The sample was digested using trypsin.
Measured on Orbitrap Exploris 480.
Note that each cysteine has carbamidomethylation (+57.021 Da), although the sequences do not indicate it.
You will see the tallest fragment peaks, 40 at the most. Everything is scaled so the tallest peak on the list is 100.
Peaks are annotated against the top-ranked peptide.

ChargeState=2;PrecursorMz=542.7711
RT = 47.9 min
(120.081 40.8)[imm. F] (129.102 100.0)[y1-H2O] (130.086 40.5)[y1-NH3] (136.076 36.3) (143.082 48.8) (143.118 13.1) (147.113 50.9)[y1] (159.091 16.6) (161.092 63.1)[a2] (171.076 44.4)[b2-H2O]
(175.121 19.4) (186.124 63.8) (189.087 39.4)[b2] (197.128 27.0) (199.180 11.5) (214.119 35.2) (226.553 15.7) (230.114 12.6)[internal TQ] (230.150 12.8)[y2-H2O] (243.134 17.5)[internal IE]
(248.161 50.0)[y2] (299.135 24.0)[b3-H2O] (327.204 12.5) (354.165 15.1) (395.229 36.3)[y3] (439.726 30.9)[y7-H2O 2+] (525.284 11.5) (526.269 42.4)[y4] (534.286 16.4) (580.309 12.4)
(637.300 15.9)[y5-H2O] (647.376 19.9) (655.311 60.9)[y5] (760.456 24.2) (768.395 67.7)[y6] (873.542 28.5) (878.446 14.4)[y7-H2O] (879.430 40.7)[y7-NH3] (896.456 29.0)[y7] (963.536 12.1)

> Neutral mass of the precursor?
1083.528 Da, where the mass equals 2 times (m/z − 1.00728).

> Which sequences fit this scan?
STQIEMFTK 0.99

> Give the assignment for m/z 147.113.
At m/z 147.113: y1, corresponding to the last residue (K), charge 1+.